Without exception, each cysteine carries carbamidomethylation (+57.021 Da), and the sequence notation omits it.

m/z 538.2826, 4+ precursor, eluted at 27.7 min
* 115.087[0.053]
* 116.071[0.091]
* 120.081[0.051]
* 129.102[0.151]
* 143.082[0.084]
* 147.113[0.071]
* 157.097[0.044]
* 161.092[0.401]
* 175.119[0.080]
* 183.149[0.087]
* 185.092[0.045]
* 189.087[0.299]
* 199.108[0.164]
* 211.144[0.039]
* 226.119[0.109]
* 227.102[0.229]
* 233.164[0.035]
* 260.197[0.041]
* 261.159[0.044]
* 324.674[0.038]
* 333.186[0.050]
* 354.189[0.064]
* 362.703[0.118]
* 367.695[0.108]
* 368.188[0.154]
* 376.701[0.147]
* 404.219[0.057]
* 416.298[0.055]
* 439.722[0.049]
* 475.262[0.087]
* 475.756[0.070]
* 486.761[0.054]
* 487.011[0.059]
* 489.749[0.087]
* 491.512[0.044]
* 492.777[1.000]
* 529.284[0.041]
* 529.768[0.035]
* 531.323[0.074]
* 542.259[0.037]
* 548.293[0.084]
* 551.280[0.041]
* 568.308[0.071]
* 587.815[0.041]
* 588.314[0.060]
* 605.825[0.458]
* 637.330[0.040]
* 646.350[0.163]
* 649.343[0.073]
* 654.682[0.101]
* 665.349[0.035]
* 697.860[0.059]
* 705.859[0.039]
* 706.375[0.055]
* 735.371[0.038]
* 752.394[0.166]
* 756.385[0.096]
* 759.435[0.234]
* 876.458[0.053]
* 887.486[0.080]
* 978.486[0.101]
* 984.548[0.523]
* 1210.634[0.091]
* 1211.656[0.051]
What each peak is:
m/z 175.119: y1
m/z 416.298: y3
m/z 531.323: y4
m/z 646.350: y5
m/z 759.435: y6
m/z 887.486: y7
m/z 984.548: y8
m/z 492.777: y8 2+
m/z 1210.634: y10
m/z 605.825: y10 2+
m/z 404.219: y10 3+
m/z 649.343: y11 2+
m/z 697.860: y12 2+
m/z 876.458: y15 2+
m/z 654.682: y17 3+
m/z 189.087: b2
m/z 756.385: b7
m/z 548.293: y9-H2O 2+
m/z 161.092: a2
m/z 157.097: internal SP-CO
m/z 183.149: internal PL-CO
m/z 185.092: internal SP
m/z 199.108: internal PE-CO
m/z 211.144: internal PL
m/z 226.119: internal PQ
m/z 227.102: internal PE
m/z 568.308: internal PLKDN
Interpretation: TSPLKDNPSPEPQLDDIKR
Probability correct: 99%
Other contenders: none found
Mods: none
Molecular formula: C92H152N26O33
Calculated monoisotopic mass: 2149.1015 Da
Precursor mass error: -0.1 ppm
Explained intensity: 65%
Bonds covered: 12 of 18
Observed mass: 2149.101 Da

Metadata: Experimental condition: run type: standard. Fragmentation mode: HCD. Origin: chemical peptide synthesis.